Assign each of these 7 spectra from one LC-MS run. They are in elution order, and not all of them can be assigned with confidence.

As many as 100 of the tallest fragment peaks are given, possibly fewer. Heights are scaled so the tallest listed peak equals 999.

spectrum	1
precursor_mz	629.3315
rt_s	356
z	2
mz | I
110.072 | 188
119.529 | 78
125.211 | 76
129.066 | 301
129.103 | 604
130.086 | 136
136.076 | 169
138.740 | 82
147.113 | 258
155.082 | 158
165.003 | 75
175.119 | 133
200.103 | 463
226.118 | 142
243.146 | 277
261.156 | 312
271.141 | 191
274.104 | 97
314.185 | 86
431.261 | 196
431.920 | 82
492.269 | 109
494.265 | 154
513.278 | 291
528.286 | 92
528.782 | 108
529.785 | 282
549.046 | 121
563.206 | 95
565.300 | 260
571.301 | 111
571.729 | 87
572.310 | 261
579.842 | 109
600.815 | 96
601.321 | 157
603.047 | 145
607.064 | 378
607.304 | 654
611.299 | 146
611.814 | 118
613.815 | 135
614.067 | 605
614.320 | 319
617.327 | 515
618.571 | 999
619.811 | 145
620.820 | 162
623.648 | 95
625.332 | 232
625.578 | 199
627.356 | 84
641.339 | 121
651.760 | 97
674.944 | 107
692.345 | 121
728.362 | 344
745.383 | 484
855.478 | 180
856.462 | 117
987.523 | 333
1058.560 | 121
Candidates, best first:
1) GAAAK(gg)QGEGLNK (very high)
PTMs: a diglycine remnant of ubiquitin on K5
Precursor neutral mass: 1256.648 Da
Peak annotations: 147.113 = y1; 261.156 = y2; 431.261 = y4; 617.327 = y6; 745.383 = y7; 987.523 = y8; 494.265 = y8(2+); 1058.560 = y9; 529.785 = y9(2+); 565.300 = y10(2+); 600.815 = y11(2+); 129.066 = b2; 200.103 = b3; 271.141 = b4; 513.278 = b5; 641.339 = b6; 129.103 = y1-18; 130.086 = y1-17; 243.146 = y2-18; 728.362 = y7-17; 620.820 = p-17(2+)

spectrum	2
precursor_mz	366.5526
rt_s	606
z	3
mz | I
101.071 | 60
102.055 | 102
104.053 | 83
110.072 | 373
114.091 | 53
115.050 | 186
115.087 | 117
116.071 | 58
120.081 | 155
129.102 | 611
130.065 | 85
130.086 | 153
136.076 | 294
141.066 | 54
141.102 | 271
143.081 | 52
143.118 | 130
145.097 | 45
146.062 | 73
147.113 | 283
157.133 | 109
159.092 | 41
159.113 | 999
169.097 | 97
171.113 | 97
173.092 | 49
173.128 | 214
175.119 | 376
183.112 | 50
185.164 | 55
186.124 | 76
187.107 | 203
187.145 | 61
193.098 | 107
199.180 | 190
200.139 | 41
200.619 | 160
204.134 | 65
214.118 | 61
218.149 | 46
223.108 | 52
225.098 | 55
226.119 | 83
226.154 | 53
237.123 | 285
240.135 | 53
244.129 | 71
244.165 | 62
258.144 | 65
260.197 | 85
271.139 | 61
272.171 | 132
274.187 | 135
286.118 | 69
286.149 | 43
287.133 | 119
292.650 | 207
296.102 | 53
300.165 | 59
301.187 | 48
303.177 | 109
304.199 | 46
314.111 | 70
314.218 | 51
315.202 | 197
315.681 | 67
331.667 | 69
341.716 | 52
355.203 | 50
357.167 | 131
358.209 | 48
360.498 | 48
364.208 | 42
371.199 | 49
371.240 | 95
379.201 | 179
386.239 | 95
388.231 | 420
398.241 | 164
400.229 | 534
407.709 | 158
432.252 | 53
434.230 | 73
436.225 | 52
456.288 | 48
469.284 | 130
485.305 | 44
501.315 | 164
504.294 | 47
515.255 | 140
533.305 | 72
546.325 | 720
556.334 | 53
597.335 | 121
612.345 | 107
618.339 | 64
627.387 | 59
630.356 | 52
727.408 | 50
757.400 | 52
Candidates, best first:
1) KK(gg)PELNVR (low)
2) K(gg)KPELNVR (very low)
Precursor neutral mass: 1096.636 Da
Peak annotations, taking the likeliest candidate: 175.119 = y1; 274.187 = y2; 388.231 = y3; 501.315 = y4; 630.356 = y5; 315.681 = y5(2+); 727.408 = y6; 364.208 = y6(2+); 371.240 = b2; 186.124 = b2(2+); 597.335 = b4; 371.199 = y3-17; 612.345 = y5-18; 355.203 = y6-18(2+); 102.055 = immonium E

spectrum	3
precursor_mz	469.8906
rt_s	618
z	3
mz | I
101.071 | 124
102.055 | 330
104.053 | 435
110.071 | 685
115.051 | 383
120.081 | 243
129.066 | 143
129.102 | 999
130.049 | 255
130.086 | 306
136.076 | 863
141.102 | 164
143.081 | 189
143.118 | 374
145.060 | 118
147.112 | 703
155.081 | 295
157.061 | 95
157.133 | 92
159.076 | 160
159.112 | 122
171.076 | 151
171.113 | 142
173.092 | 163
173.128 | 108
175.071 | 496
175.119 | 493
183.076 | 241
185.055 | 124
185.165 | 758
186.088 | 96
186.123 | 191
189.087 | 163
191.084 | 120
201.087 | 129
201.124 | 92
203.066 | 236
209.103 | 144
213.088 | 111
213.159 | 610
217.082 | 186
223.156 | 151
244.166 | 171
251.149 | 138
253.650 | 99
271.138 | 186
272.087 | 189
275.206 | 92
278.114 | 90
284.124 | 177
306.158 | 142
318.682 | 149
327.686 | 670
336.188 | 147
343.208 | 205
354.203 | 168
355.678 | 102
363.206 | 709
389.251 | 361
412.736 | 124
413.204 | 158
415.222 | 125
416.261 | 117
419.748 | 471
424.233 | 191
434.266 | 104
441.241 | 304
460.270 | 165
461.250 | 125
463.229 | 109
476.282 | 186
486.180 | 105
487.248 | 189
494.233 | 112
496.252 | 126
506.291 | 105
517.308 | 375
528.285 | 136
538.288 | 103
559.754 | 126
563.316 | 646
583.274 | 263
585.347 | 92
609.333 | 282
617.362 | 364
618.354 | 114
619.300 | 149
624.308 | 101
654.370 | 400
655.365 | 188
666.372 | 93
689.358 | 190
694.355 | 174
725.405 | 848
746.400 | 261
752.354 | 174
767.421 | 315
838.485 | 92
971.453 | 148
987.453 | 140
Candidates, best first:
1) EATDSGTEDLK(gg)K (very high)
PTMs: a diglycine remnant of ubiquitin on K11
Precursor neutral mass: 1406.650 Da
Peak annotations: 147.112 = y1; 389.251 = y2; 617.362 = y4; 746.400 = y5; 424.233 = y6(2+); 496.252 = y8(2+); 201.087 = b2; 129.102 = y1-18; 130.086 = y1-17; 415.222 = y6-18(2+); 487.248 = y8-18(2+); 183.076 = b2-18; 284.124 = b3-18; 486.180 = b5-18; 102.055 = a1; 173.092 = a2

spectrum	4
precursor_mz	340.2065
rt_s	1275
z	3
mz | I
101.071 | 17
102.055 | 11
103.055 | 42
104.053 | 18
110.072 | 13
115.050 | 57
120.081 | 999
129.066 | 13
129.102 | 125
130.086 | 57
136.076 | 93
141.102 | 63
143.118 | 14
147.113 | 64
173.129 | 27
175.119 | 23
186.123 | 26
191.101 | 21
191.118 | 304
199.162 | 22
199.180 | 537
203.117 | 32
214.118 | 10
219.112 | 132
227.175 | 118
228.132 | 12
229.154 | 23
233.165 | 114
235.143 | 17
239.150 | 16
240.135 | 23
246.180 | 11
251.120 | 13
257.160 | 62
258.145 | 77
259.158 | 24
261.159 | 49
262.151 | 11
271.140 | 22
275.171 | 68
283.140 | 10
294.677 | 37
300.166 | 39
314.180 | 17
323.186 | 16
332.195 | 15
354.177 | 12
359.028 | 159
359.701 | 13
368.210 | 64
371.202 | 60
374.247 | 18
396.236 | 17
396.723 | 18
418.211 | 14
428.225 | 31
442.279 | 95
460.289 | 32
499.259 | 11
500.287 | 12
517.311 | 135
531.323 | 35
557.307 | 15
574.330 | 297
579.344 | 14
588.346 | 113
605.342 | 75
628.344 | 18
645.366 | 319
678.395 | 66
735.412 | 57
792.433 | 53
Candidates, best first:
1) LIFGGAK(gg)AK (high)
PTMs: a diglycine remnant of ubiquitin on K7
Precursor neutral mass: 1017.598 Da
Peak annotations: 147.113 = y1; 460.289 = y3; 531.323 = y4; 588.346 = y5; 294.677 = y5(2+); 645.366 = y6; 323.186 = y6(2+); 792.433 = y7; 396.723 = y7(2+); 227.175 = b2; 374.247 = b3; 129.102 = y1-18; 130.086 = y1-17; 442.279 = y3-18; 628.344 = y6-17; 199.180 = a2; 101.071 = internal GA-28; 115.050 = internal GG; 129.066 = internal GA; 233.165 = internal IF-28; 261.159 = internal IF; 314.180 = internal AK(gg); 371.202 = internal GAK(gg); 428.225 = internal GGAK(gg); 120.081 = immonium F

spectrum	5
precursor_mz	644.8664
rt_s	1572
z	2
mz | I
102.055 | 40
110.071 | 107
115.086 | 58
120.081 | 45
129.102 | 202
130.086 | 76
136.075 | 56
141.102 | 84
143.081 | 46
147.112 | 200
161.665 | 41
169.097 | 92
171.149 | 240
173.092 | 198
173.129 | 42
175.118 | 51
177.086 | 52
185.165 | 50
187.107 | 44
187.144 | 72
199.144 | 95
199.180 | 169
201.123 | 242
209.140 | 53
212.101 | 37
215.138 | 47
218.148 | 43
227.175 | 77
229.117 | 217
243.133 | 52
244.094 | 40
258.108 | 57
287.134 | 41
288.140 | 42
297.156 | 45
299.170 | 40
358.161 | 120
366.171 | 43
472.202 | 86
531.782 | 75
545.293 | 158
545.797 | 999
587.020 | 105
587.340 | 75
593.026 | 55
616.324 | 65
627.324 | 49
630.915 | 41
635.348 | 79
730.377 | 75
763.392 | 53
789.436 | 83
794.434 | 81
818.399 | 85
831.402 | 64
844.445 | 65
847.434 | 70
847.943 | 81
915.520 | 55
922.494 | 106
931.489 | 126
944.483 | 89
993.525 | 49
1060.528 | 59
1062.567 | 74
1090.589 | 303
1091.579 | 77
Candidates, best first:
1) VVPAQEK(gg)YIK (very high)
PTMs: a diglycine remnant of ubiquitin on K7
Precursor neutral mass: 1287.718 Da
Peak annotations: 147.112 = y1; 794.434 = y5; 922.494 = y6; 993.525 = y7; 1090.589 = y8; 545.797 = y8(2+); 199.144 = b2; 129.102 = y1-18; 130.086 = y1-17; 171.149 = a2; 297.156 = internal PAQ; 831.402 = internal PAQEK(gg)Y; 102.055 = immonium E; 136.075 = immonium Y

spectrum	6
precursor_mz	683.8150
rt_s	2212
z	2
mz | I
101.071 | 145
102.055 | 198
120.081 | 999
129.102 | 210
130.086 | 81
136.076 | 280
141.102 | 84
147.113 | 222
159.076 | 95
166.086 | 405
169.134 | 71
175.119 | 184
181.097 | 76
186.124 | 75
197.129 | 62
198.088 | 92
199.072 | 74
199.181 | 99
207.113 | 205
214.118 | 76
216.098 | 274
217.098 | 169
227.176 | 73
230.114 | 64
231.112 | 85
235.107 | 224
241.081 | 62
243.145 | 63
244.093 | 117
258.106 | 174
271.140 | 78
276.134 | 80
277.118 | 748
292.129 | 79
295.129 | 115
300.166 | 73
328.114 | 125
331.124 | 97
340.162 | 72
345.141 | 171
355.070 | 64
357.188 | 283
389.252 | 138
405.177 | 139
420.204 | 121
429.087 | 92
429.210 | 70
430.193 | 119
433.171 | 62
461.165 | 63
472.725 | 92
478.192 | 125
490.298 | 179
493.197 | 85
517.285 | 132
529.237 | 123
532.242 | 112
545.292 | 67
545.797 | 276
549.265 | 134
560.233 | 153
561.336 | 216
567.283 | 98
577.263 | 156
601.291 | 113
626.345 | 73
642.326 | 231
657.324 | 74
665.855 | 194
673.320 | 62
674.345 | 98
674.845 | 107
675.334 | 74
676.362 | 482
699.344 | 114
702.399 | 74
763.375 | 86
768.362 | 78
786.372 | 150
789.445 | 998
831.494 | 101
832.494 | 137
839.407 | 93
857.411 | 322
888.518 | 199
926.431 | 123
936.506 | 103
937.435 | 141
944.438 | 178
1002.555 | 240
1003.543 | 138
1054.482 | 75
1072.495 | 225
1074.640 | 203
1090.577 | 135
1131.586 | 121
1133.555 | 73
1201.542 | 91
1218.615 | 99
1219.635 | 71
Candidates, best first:
1) NK(gg)GDIGSASQEF (very high)
PTMs: a diglycine remnant of ubiquitin on K2
Precursor neutral mass: 1365.615 Da
Peak annotations: 166.086 = y1; 295.129 = y2; 357.188 = b2; 529.237 = b4; 642.326 = b5; 699.344 = b6; 786.372 = b7; 857.411 = b8; 429.210 = b8(2+); 944.438 = b9; 472.725 = b9(2+); 1072.495 = b10; 1201.542 = b11; 277.118 = y2-18; 405.177 = y3-18; 493.197 = y4-17; 340.162 = b2-17; 768.362 = b7-18; 839.407 = b8-18; 420.204 = b8-18(2+); 926.431 = b9-18; 1054.482 = b10-18; 198.088 = internal GSA-18; 216.098 = internal GSA; 345.141 = internal SQE; 101.071 = immonium Q; 102.055 = immonium E; 120.081 = immonium F

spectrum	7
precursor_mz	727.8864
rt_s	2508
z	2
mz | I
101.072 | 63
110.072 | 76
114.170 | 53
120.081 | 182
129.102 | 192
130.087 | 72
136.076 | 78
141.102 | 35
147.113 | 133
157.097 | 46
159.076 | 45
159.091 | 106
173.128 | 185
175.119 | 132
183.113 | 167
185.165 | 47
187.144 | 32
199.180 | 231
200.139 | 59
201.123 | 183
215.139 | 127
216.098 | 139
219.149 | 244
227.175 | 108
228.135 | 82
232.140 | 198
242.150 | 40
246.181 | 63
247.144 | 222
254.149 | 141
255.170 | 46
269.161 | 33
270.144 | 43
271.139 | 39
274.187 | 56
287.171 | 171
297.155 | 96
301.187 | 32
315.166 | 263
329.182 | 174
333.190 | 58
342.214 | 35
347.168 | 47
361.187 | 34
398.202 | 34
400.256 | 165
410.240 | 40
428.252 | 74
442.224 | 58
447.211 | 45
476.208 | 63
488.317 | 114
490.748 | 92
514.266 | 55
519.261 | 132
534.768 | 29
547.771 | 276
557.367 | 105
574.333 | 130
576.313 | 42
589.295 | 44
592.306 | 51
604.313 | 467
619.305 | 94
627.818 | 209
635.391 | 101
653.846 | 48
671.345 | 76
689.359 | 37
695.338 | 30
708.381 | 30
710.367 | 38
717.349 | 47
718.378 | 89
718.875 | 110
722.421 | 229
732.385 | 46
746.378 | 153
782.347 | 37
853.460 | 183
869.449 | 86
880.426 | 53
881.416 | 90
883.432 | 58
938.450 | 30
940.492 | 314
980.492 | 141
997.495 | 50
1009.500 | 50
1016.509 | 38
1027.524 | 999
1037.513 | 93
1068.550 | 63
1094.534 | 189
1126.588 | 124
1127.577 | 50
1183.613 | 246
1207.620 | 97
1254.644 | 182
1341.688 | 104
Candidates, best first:
1) ISAGVSSMSFK(gg)VK (very high)
PTMs: a diglycine remnant of ubiquitin on K11
Precursor neutral mass: 1453.758 Da
Peak annotations: 147.113 = y1; 246.181 = y2; 488.317 = y3; 635.391 = y4; 722.421 = y5; 853.460 = y6; 940.492 = y7; 1027.524 = y8; 514.266 = y8(2+); 1126.588 = y9; 1183.613 = y10; 592.306 = y10(2+); 1254.644 = y11; 1341.688 = y12; 671.345 = y12(2+); 201.123 = b2; 329.182 = b4; 428.252 = b5; 129.102 = y1-18; 130.087 = y1-17; 183.113 = b2-18; 254.149 = b3-18; 410.240 = b5-18; 173.128 = a2; 301.187 = a4; 400.256 = a5; 718.875 = p-18(2+); 157.097 = internal GV; 159.076 = internal SA; 216.098 = internal SAG; 228.135 = internal AGV; 315.166 = internal SAGV; 342.214 = internal K(gg)V; 576.313 = internal SFK(gg)V; 120.081 = immonium F

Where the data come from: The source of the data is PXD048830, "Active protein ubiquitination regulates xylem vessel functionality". The sample is from Arabidopsis thaliana. Recorded for this sample: material: seedling; treatment: dexamethasone (DEX); dose: 10 uM; time: 6 h; medium: Murashige and Skoog medium; extract: ubiquitin remnant (K-ε-GG) peptide immunoprecipitation. The peptides result from digestion with trypsin. Run on Q Exactive Plus, fragmented with HCD.